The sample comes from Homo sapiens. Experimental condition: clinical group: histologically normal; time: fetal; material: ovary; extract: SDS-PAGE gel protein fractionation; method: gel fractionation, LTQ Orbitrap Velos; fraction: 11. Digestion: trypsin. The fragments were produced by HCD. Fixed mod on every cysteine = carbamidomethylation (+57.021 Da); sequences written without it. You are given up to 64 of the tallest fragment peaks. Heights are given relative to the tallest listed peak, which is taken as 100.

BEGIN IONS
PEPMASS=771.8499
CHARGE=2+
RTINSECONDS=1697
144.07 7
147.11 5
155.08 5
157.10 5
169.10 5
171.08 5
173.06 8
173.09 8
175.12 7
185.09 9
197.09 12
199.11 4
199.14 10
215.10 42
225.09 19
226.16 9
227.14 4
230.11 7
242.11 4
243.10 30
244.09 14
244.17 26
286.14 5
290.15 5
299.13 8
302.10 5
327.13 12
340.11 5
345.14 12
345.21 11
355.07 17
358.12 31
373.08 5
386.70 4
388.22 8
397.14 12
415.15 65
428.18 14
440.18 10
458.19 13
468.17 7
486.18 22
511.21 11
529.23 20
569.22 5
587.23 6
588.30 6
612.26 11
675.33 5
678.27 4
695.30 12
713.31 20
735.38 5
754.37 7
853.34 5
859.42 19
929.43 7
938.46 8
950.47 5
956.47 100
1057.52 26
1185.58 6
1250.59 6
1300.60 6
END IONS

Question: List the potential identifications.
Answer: {"(+42.01)-AEDGATPSPSNETPK": 0.99}

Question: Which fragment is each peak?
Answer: 147.11 y1, 155.08 AT-H2O internal, 157.10 PS-CO internal, 173.06 DG internal, 173.09 AT internal, 185.09 PS internal, 199.11 TP internal, 215.10 a2, 225.09 b2-H2O, 226.16 y2-H2O, 227.14 y2-NH3, 230.11 GAT internal, 243.10 b2, 244.09 NE internal, 244.17 y2, 286.14 TPS internal, 299.13 PSN internal, 302.10 EDG internal, 327.13 NET-H2O internal, 340.11 b3-H2O, 345.14 NET internal, 345.21 y3, 358.12 b3, 386.70 y7²⁺, 397.14 b4-H2O, 415.15 b4, 428.18 PSNE internal, 458.19 a5, 468.17 b5-H2O, 486.18 b5, 529.23 PSNET internal, 569.22 b6-H2O, 587.23 b6, 588.30 y5, 612.26 PSPSNE internal, 675.33 y6, 754.37 y7-H2O, 859.42 y8, 938.46 y9-H2O, 956.47 y9, 1057.52 y10, 1185.58 y12, 1300.60 y13

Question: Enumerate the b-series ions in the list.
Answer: b2, b3, b4, b5 and b6.

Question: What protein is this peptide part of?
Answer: Myristoylated alanine-rich C-kinase substrate (MARCKS, P29966), residues 138 to 152.